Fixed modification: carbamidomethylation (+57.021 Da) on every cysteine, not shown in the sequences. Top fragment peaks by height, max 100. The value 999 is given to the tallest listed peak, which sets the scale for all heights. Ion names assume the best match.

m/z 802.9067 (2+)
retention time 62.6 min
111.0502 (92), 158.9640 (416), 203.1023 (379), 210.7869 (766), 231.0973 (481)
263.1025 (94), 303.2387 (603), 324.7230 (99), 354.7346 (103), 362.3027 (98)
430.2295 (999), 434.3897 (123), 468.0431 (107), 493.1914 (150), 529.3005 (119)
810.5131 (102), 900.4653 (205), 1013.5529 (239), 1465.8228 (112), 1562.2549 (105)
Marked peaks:
- y4, 430.23
- b2, 231.10
- a2, 203.10
- y9, 1013.55
- y8, 900.47
- b4, 493.19
- y5, 529.30
- int FD, 263.10
Rank 1: TEFDVILEEVPADK
Assignment confidence: 90%
Other possibilities: none
Modified residues: none | Monoisotopic mass: 1603.7981 Da | Precursor error: +0.5 ppm | Intensity explained: 49% | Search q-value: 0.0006 | Protein's organism: Synechocystis sp. | Precursor neutral mass: 1603.799 Da | Stretches of unproven order: T1-E2, F3-D4, L7-E9, P11-K14

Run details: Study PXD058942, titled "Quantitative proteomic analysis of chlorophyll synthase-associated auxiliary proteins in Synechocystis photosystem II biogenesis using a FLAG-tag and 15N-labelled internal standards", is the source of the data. The sample under study is from Synechocystis sp. PCC 6803. Proteins were subjected to digestion with trypsin. Note that the instrument was Q Exactive HF.